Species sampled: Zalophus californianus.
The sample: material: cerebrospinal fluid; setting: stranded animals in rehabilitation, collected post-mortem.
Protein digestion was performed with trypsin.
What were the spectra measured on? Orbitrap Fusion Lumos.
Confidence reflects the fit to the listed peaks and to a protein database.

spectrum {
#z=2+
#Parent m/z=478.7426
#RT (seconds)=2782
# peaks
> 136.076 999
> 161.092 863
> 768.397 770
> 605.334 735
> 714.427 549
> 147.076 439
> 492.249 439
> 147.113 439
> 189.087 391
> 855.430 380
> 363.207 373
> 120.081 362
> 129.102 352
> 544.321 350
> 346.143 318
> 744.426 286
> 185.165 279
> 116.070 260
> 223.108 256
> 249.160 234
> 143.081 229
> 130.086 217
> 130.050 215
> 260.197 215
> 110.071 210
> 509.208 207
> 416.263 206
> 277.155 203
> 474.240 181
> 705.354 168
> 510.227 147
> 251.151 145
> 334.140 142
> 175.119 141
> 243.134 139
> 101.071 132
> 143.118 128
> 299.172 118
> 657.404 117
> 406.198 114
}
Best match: TSYLECIK
ID confidence: 0.99
Mods: none
Error: +2.3 ppm
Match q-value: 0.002
Organism: Zalophus californianus
Stretches of unproven order: none
Ions assigned:
147.11: y1
260.20: y2
363.21: y3
492.25: y4
605.33: y5
768.40: y6
855.43: y7
189.09: b2
129.10: y1-H2O
130.09: y1-NH3
474.24: y4-H2O
334.14: b3-H2O
161.09: a2
243.13: LE internal
249.16: YL-CO internal
277.16: YL internal
346.14: LEC internal
406.20: YLE internal
509.21: YLEC internal
136.08: imm. Y